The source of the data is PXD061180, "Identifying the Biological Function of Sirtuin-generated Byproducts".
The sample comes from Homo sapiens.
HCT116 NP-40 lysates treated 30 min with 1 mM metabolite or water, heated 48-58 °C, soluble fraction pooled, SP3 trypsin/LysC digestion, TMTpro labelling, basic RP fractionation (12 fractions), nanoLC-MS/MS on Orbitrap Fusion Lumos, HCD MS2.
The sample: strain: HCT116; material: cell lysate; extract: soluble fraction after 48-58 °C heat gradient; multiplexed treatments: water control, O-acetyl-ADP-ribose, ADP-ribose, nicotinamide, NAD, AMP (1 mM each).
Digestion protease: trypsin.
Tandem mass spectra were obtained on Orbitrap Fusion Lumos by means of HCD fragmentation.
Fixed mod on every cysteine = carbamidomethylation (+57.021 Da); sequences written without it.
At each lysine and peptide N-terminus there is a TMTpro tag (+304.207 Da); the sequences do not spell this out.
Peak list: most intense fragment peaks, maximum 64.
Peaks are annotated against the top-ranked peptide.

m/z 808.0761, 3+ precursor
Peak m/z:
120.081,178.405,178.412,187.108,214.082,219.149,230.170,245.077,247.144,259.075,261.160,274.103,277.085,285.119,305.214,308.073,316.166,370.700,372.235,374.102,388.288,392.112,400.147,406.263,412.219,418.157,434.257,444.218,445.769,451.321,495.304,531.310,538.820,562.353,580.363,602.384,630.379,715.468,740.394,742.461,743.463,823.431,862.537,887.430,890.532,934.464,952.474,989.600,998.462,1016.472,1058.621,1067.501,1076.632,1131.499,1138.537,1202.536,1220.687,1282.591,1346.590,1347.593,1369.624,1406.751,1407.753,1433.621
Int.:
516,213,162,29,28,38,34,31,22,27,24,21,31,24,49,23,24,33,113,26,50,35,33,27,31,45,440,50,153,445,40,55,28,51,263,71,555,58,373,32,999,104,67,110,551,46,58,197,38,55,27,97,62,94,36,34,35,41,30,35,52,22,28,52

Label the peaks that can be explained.
451.321	y1
580.363	y2
740.394	y3
370.700	y3++
887.430	y4
444.218	y4++
1016.472	y5
1131.499	y6
1202.536	y7
1346.590	y9
1433.621	y10
434.257	b1
531.310	b2
630.379	b3
743.463	b4
890.532	b5
989.600	b6
1076.632	b7
1220.687	b9
1406.751	b11
562.353	y2-H2O
823.431	y4-CH4SO
412.219	y4-CH4SO++
952.474	y5-CH4SO
998.462	y5-H2O
1067.501	y6-CH4SO
1138.537	y7-CH4SO
1282.591	y9-CH4SO
1369.624	y10-CH4SO
1058.621	b7-H2O
406.263	a1
602.384	a3
715.468	a4
862.537	a5
187.108	internal VS
219.149	internal FV-CO
245.077	internal DE
247.144	internal FV
259.075	internal EM(+15.99)-H2O
261.160	internal LF
274.103	internal SAD
277.085	internal EM(+15.99)
308.073	internal M(+15.99)C
374.102	internal DEM(+15.99)-H2O
392.112	internal DEM(+15.99)
120.081	immonium F
305.214	cleaved tag
1347.593	y9 13C
1407.753	b11 13C

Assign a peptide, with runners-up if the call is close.
EPVLFVSGSADEM(+15.99)CEK 0.99

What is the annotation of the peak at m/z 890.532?
The peak at m/z 890.532 belongs to b5, i.e. the first 5 residues (EPVLF), charge 1+.

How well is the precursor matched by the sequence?
Theoretical m/z = 808.0757, thus error = +0.5 ppm.